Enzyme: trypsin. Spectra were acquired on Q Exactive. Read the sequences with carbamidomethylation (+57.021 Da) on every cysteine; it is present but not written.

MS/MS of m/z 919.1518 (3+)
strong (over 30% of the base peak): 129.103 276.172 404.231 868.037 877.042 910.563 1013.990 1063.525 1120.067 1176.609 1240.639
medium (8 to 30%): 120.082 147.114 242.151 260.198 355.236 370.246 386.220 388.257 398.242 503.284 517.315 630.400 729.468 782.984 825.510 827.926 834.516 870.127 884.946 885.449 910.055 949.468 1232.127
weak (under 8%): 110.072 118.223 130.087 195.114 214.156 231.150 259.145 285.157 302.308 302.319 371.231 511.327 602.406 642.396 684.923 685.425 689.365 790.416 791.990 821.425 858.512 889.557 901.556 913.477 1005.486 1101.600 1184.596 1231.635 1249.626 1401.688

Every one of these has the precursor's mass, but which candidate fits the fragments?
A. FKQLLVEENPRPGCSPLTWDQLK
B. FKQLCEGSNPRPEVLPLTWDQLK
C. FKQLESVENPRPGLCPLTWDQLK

Best fit: A
Count the b and y ions that match: 23 for A, 13 for B and 13 for C.

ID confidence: 0.99
Assigned peaks: 129.103 is y1-H2O, 1120.067 is y19++, 1063.525 is y18++, 276.172 is b2, 1240.639 is y21++, 1176.609 is y20++, 404.231 is b3, 1013.990 is y17++, 1232.127 is y21-NH3++, 630.400 is b5, 517.315 is b4, 827.926 is y14++, 885.449 is y15++ isotope, 949.468 is y16++, 729.468 is b6, 120.082 is immonium F, 388.257 is y3, 242.151 is int. QL, 884.946 is y15++, 147.114 is y1, 355.236 is int. QLL, 870.127 is y22+++, 386.220 is b3-H2O, 503.284 is y4, 260.198 is y2, 370.246 is y3-H2O, 913.477 is p-NH3+++, 214.156 is int. QL-CO, 1401.688 is y12, 602.406 is a5, 1005.486 is y17-NH3++, 371.231 is y3-NH3, 689.365 is y5, 1231.635 is y21-H2O++, 130.087 is y1-NH3, 259.145 is b2-NH3, 790.416 is y6, 858.512 is b7, 1101.600 is b9, 1184.596 is b20++